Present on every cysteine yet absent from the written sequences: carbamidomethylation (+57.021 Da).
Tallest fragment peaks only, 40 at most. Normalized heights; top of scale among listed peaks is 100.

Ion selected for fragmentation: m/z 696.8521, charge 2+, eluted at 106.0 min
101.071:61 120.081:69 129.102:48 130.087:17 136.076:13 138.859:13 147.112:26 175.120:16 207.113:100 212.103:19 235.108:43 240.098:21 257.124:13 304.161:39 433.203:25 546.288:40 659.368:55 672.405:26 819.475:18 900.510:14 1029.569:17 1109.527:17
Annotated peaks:
a2 207.113
immonium F 120.081
immonium Q 101.071
y5 659.368
b2 235.108
y4 546.288
y2 304.161
y3 433.203
y8 1029.569
y1 175.120
y7 900.510
Proposed sequence: SFEEQILLEER, probability 0.99
Elemental formula: C61H97N15O22; Calculated mass: 1391.6933 Da; Backbone bonds with an ion: 8 of 10; Protein: MTOR-associated protein MEAK7 (eak-7, Q21342); Position in protein: 350-360; Order taken from the database: S1-F2, Q5-I6

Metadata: Sample source (organism): Caenorhabditis elegans. Recorded for this sample: material: whole animals, neuronal proteins labelled by TurboID; genotype: pan-neuronal pkc-1(A160E) gain of function; pan-neuronal TurboID; time: young adult; extract: streptavidin-enriched proteins, total peptides. Digested with trypsin. Instrument and fragmentation method: Q Exactive HF, HCD.